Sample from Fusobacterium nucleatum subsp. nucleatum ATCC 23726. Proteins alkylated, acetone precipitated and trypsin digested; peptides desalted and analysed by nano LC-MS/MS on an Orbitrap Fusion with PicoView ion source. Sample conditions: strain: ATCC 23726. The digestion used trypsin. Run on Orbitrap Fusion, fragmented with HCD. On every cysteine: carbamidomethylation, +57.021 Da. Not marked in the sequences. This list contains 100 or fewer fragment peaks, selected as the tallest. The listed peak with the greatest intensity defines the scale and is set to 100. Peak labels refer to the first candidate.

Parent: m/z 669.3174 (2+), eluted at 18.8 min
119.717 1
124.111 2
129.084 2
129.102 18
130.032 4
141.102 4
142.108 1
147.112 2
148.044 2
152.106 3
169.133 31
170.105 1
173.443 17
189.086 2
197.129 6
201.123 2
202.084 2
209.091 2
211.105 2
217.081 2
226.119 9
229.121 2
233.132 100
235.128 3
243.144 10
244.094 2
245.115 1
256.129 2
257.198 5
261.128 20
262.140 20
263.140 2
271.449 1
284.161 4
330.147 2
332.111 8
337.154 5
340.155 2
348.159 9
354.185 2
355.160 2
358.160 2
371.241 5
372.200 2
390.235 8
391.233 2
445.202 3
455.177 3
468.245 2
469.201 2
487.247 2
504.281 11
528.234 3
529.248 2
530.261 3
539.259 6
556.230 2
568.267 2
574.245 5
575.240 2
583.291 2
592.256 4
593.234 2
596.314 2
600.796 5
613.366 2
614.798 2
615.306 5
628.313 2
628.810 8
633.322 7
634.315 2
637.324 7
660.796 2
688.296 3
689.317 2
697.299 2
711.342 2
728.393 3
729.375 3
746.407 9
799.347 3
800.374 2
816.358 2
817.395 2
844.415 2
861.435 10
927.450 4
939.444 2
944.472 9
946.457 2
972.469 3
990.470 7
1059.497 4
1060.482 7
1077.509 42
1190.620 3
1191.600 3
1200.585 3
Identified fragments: 262.140 is y2 +KD | 390.235 is y3 +K | 504.281 is y4 +N | 633.322 is y5 +E | 746.407 is y6 +L | 861.435 is y7 +D | 990.470 is y8 +E | 1077.509 is y9 +S | 539.259 is y9²⁺ | 261.128 is b2 +M[Oxidation]I | 348.159 is b3 +S | 245.115 is y2-NH3 | 615.306 is y5-H2O | 728.393 is y6-H2O | 729.375 is y6-NH3 | 844.415 is y7-NH3 | 972.469 is y8-H2O | 1059.497 is y9-H2O | 1060.482 is y9-NH3 | 197.129 is b2-CH4SO | 284.161 is b3-CH4SO | 330.147 is b3-H2O | 528.234 is b5-CH4SO | 233.132 is a2 | 189.086 is int. SE-CO | 201.123 is int. IS | 217.081 is int. SE | 229.121 is int. DL | 243.144 is int. NK | 244.094 is int. EN | 257.198 is int. KK | 332.111 is int. SED | 358.160 is int. EDL | 371.241 is int. NKK
ID: M[Oxidation]ISEDLENKKD
Chance of being right: 99%
Modifications: oxidation on M1 | Theoretical neutral mass: 1336.6180 Da | Share of listed intensity explained: 58% | Bond coverage: 8 of 10 | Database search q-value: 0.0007 | From protein: 4-hydroxy-3-methylbut-2-en-1-yl diphosphate synthase (flavodoxin) (ispG, Q8RG40) | Position in protein: 344-354 | Taxon: Fusobacterium nucleatum | Order taken from the database: M1-I2, K10-D11